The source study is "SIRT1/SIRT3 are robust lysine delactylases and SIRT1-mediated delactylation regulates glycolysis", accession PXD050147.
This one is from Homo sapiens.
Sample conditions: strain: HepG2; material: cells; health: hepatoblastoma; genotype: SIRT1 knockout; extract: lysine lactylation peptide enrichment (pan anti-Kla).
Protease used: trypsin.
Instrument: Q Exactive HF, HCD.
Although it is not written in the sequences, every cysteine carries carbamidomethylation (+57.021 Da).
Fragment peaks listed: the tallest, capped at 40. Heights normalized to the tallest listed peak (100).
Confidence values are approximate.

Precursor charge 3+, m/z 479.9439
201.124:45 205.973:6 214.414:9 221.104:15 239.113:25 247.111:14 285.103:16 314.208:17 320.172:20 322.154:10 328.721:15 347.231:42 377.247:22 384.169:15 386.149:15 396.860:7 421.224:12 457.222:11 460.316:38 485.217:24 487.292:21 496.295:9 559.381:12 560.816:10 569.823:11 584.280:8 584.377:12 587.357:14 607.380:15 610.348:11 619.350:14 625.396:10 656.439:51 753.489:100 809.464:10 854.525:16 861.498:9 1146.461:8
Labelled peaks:
y2	347.231
y3	460.316
y4	559.381
y5	656.439
y5^2	328.721
y6	753.489
y6^2	377.247
y7	854.525
y8^2	496.295
y9^2	569.823
y10^2	619.350
b2	201.124
b5	584.280
y8-H2O^2	487.292
y9-H2O^2	560.816
y10-CH4SO^2	587.357
y10-H2O^2	610.348
int(HT-H2O)	221.104
int(HT)	239.113
int(VM[Oxidation])	247.111
int(M[Oxidation]H)	285.103
int(LK[Lactyl])	314.208
int(VM[Oxidation]H)	384.169
int(M[Oxidation]HT)	386.149
int(VM[Oxidation]HT)	485.217
int(PPVLK[Lactyl])	607.380
Proposed peptides: {"SLVM[Oxidation]HTPPVLK[Lactyl]K": 0.70, "SLVM[Oxidation]HTPPVLKK[Lactyl]": 0.05}
Too few site-determining ions to place the modification firmly.